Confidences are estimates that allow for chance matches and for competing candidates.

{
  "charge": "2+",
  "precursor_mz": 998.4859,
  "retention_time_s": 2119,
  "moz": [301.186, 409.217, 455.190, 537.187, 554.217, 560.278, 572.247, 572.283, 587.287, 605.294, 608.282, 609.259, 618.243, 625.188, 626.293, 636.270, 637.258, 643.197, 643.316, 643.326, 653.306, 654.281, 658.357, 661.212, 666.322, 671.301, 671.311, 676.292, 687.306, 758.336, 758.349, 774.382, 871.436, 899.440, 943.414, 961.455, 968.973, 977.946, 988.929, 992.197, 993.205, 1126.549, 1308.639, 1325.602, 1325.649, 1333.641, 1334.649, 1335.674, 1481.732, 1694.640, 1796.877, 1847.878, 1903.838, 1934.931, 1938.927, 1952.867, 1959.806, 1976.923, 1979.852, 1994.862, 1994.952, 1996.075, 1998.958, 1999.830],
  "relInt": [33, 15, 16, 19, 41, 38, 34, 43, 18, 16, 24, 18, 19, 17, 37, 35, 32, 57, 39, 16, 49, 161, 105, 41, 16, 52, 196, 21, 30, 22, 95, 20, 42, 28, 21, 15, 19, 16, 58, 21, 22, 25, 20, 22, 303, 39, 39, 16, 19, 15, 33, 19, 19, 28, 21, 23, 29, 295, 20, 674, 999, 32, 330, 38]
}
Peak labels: y11 1325.649, b7 671.311, b7-NH3 654.281, y6 758.349, b7-H2O 653.306, y4 572.283, y7 871.436, a7 643.316, b6 572.247, y16 1796.877, y5 687.306, y11-NH3 1308.639, y13 1481.732, y3 409.217
Rank 1: AQSNNGVPTQQIADYYAR, 99%
Modified residues: none | Elemental formula: C85H130N26O30 | Calculated mass: 1994.9446 Da | Precursor error: +6.3 ppm | Intensity explained: 23% | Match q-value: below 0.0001 | Neutral mass: 1994.957 Da

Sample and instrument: In terms of species, the sample is from Chryseobacterium nematophagum. Conditions of this sample: material: culture supernatant (secreted proteins); time: overnight culture; extract: TCA precipitation. enzyme=trypsin. Data were collected on timsTOF HT.